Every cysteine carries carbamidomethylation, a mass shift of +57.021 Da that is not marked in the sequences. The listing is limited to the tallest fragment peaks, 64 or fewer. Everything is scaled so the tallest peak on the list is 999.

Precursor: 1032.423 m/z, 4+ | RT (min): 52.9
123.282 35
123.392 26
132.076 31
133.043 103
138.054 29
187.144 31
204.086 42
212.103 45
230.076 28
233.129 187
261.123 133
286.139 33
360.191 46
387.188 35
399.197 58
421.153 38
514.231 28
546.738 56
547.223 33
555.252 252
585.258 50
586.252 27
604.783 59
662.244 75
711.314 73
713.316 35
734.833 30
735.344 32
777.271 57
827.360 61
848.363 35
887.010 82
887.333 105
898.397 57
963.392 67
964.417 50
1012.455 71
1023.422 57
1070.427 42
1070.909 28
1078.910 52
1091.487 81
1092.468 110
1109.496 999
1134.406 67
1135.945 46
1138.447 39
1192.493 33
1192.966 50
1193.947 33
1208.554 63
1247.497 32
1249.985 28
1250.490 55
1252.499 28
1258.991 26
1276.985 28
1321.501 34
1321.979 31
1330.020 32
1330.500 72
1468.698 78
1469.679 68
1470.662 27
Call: IGDTCDN[Deamidated]NQDIDEDGHQNNLDNCPYVPNANQADHDK
How sure: likely, 80%
Alternative assignments: IGDTCDNN[Deamidated]QDIDEDGHQNNLDNCPYVPNANQADHDK - long shot, 10%; IGDTCDNNQ[Deamidated]DIDEDGHQNNLDNCPYVPNANQADHDK - long shot, 5%
The peaks do not settle the modification site.
Ion assignments, assuming the first:
- y10, 1109.496
- y10++, 555.252
- internal-PY-CO, 233.129
- internal-PY, 261.123
- y10-NH3, 1092.468
- immonium C(cam), 133.043
- y10-H2O, 1091.487
- y13, 1468.698
- b6, 662.244
- y9, 1012.455
- b10, 1134.406
- y11, 1208.554
- y7, 827.360
- y11++, 604.783
- y3, 399.197
- y8, 898.397
- b7, 777.271
- y10-NH3++, 546.738
- b22++ 13C, 1250.490
- b19++, 1078.910
- b21++, 1192.966
- y5, 585.258
- internal-PYV, 360.191
- internal-PN, 212.103
- internal-CPY, 421.153
- y6, 713.316
- b4, 387.188
- b23-NH3++, 1321.501
- b3, 286.139
- b5, 547.223
- b11, 1247.497
- b23++, 1330.020
- y13++, 734.833
- b22++, 1249.985
- y4, 514.231
- internal-N[Deamidated]N, 230.076

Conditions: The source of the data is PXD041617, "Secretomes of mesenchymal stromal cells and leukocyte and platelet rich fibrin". The sample was taken from Homo sapiens. Sample details: material: L-PRF conditioned medium; extract: conditioned medium, 3 kDa ultrafiltration. The enzyme used for digestion was trypsin. Tandem mass spectra were obtained on LTQ Orbitrap Elite by means of HCD fragmentation.